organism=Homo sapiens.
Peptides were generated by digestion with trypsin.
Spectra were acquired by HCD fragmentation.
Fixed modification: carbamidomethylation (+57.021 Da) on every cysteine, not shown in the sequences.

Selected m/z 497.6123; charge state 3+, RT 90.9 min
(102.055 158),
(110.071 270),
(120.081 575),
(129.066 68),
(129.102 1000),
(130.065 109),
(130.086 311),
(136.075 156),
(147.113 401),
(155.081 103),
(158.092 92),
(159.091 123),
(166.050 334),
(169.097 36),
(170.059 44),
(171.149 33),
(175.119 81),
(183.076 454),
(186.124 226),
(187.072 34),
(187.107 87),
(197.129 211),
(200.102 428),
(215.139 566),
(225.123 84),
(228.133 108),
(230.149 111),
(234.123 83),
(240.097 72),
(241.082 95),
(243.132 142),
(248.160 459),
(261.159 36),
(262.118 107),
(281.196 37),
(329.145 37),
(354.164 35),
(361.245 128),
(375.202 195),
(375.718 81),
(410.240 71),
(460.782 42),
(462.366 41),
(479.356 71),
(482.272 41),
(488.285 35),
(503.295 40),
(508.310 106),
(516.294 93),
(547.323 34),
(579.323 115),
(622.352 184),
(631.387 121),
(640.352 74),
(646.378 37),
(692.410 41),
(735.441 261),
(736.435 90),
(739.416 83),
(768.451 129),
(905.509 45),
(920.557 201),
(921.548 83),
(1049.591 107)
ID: AQELEGKLNFLTK 99%
Elemental formula: C67H111N17O21
Theoretical neutral mass: 1489.8140 Da
Intensity explained: 54%
Cleavages seen: 10 of 12
From protein: Apolipoprotein L2 (APOL2, Q9BQE5)
Location: 314-326
Taxon: Homo sapiens
Matched peaks: 147.113: y1, 248.160: y2, 361.245: y3, 508.310: y4, 622.352: y5, 735.441: y6, 920.557: y8, 460.782: y8^2, 1049.591: y9, 200.102: b2, 329.145: b3, 129.102: y1-H2O, 130.086: y1-NH3, 230.149: y2-H2O, 516.294: y9-H2O^2, 183.076: b2-NH3, 375.202: LNF internal, 488.285: LNFL internal, 503.295: KLNF internal, 102.055: imm E, 120.081: imm F